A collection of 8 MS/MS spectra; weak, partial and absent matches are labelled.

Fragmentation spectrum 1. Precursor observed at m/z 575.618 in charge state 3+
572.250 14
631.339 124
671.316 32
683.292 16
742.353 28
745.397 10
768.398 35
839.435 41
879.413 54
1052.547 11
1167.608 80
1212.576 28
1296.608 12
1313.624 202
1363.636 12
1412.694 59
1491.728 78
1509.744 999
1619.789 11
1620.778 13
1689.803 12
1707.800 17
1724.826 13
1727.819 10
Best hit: SQPVTC(+57.02)NVAHPATNTK (very strong, 99%)
Peak assignments: 572.250 [int(PVTC(+57.02)N)]; 631.339 [y6]; 671.316 [int(PVTC(+57.02)NV)]; 768.398 [y7]; 839.435 [y8]; 1052.547 [y10]; 1212.576 [y11]; 1296.608 [y12-NH3]; 1313.624 [y12]; 1363.636 [b13]; 1412.694 [y13]; 1491.728 [y14-H2O]; 1509.744 [y14]; 1619.789 [y15-H2O]; 1620.778 [y15-NH3]; 1724.826 [precursor]

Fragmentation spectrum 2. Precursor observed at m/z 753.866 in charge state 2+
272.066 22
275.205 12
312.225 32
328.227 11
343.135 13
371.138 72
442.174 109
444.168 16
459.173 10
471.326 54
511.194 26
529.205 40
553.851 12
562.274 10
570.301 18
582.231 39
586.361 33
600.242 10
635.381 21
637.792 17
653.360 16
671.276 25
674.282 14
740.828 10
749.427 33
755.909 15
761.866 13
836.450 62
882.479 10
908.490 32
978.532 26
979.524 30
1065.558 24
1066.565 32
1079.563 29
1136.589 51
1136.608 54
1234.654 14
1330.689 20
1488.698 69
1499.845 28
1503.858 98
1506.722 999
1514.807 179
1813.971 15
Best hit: C(+57.02)Q(-17.03)VASAASYDPVKK (moderate, 75%)
Peak assignments: 272.066 [b2]; 275.205 [y2]; 371.138 [b3]; 442.174 [b4]; 471.326 [y4]; 511.194 [b5-H2O]; 529.205 [b5]; 582.231 [b6-H2O]; 586.361 [y5]; 600.242 [b6]; 671.276 [b7]; 749.427 [y6]; 836.450 [y7]; 978.532 [y9]; 1065.558 [y10]; 1066.565 [y10 isotope]; 1136.589 [y11]; 1506.722 [precursor]

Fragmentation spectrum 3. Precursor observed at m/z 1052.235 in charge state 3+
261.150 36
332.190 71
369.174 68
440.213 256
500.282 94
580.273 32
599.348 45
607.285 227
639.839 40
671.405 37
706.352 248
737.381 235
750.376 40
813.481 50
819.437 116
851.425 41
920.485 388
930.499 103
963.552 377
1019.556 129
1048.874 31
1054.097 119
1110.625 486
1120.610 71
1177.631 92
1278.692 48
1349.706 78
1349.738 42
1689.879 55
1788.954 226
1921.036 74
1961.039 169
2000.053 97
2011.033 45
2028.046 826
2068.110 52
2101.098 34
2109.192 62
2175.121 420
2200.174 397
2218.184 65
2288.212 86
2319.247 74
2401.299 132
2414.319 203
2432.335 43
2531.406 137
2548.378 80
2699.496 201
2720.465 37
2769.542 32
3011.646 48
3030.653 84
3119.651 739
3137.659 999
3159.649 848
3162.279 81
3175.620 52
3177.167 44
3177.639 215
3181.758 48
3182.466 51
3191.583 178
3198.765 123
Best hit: GDPVAPSVLLFPPSKEELTTGTATIVCVANK (weak, 50%)
Peak assignments: 332.190 [y3]; 369.174 [b4]; 440.213 [b5]; 639.839 [y13++]; 930.499 [b18-NH3++]; 1019.556 [y10]; 1177.631 [y12]; 1278.692 [y13]; 1349.706 [y26-NH3++]; 1961.039 [b19-NH3]; 2319.247 [y22]; 2414.319 [y23-H2O]; 2432.335 [y23]; 2531.406 [y24]

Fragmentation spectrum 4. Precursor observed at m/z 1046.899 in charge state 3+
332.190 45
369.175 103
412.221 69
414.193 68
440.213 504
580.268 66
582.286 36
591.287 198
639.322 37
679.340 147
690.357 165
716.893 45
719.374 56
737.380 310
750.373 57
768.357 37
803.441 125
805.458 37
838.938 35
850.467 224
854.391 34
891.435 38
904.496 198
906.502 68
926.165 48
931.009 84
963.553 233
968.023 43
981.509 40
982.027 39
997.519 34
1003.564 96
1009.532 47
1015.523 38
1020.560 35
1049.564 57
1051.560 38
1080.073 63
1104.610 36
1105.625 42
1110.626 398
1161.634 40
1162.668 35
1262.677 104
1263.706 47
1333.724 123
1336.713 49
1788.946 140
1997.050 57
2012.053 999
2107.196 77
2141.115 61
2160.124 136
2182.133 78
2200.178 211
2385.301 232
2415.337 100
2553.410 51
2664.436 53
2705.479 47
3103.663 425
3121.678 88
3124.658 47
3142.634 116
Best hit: THNVTEKVTQVLSLGADVLPEYKLQ(+0.98)TPR with an M+1 precursor (very weak, 20%); else TRPEAPPKRPEATTVPVPEADQAVVPEKK with an M+1 precursor (very weak, 20%); else THN(+0.98)VTEKVTQVLSLGADVLPEYKLQTPR with an M+1 precursor (very weak, 5%)
Peak assignments for the first candidate: 719.374 [b13++]; 906.502 [y7]; 1003.564 [b19++]; 1333.724 [b12-NH3]

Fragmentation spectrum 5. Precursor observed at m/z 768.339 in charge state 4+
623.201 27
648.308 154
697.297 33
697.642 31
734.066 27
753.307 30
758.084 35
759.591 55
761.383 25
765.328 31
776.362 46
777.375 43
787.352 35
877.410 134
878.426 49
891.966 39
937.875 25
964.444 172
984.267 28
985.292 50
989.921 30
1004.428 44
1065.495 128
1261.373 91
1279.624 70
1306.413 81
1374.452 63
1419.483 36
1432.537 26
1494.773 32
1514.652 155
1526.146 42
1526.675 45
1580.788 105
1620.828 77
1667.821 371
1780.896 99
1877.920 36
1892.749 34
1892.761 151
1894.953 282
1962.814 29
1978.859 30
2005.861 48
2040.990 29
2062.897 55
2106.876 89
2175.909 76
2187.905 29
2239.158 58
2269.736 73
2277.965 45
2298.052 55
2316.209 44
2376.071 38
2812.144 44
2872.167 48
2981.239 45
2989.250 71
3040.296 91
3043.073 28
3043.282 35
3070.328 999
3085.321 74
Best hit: TPQNSADC(+57.02)TYNLSSTLTLTSTQYNSHK + a calcium ion in place of two protons (+37.947 Da) (site open) (weak, 40%)
Peak assignments: 648.308 [y5]; 776.362 [y6]; 877.410 [y7]; 964.444 [y8]; 1065.495 [y9]; 1279.624 [y11]; 1580.788 [y14]; 1667.821 [y15]; 1780.896 [y16]; 1877.920 [y17-NH3]; 1892.761 [b17]; 1894.953 [y17]; 2005.861 [b18]; 2040.990 [y18-NH3]; 2106.876 [b19]; 2175.909 [b20-H2O]; 2277.965 [b21-NH3]; 3070.328 [precursor]

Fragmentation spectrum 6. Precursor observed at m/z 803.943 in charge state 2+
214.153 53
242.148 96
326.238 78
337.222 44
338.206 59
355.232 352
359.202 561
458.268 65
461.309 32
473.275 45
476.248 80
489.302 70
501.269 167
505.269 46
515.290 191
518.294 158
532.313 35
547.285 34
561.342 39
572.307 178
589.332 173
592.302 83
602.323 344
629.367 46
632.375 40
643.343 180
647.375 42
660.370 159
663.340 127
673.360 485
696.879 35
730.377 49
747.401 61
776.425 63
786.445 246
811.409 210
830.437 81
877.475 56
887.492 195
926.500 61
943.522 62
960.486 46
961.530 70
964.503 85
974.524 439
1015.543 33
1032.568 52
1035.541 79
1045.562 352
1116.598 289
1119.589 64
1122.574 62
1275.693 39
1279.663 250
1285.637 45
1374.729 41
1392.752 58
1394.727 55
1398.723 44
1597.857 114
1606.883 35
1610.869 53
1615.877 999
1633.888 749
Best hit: none found

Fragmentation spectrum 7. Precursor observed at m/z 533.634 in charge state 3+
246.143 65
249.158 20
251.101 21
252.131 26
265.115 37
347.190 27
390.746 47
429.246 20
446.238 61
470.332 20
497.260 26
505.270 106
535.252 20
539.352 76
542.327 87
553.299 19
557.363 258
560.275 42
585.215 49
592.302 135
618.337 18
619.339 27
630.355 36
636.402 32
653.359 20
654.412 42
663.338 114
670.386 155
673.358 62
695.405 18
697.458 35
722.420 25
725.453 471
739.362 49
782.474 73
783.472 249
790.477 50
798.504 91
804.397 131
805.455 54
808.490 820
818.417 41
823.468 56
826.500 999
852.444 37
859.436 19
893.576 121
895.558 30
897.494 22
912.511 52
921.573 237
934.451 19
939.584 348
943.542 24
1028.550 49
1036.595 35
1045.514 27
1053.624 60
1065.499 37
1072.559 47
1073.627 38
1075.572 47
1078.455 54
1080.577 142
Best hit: LLIHSASTLASGVSSR (weak, 40%)
Peak assignments: 505.270 [y5]; 592.302 [y6]; 663.338 [y7]; 722.420 [b7]; 805.455 [b8-H2O]; 823.468 [b8]

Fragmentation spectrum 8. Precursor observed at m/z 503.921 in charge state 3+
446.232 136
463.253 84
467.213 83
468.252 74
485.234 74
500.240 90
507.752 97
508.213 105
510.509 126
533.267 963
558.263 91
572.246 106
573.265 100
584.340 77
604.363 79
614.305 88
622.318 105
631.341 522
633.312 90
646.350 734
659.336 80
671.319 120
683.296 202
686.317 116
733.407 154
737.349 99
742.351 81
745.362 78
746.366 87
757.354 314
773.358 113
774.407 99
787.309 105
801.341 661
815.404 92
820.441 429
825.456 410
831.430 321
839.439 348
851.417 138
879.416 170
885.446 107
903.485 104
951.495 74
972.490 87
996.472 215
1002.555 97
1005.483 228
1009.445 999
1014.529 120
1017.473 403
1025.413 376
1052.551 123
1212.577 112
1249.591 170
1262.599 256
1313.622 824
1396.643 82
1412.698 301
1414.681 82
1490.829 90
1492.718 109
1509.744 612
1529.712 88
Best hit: PVTC(+57.02)NVAHPATNTK (very strong, 99%)
Peak assignments: 463.253 [y4]; 485.234 [int(PATNT)]; 572.246 [b5]; 631.341 [y6]; 671.319 [b6]; 742.351 [b7]; 839.439 [y8]; 851.417 [a8]; 879.416 [b8]; 1052.551 [y10]; 1212.577 [y11]; 1262.599 [b12]; 1313.622 [y12]; 1412.698 [y13]; 1509.744 [precursor]

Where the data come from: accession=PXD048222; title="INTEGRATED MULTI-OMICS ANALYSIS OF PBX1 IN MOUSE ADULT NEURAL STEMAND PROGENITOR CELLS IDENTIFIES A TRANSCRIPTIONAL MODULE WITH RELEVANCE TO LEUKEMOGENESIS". Material from Mus musculus was analysed. The digestion used trypsin. Data were collected on timsTOF Pro 2. These are deconvoluted peaks, so an ion of higher charge, the precursor included, can appear at its 1+ m/z.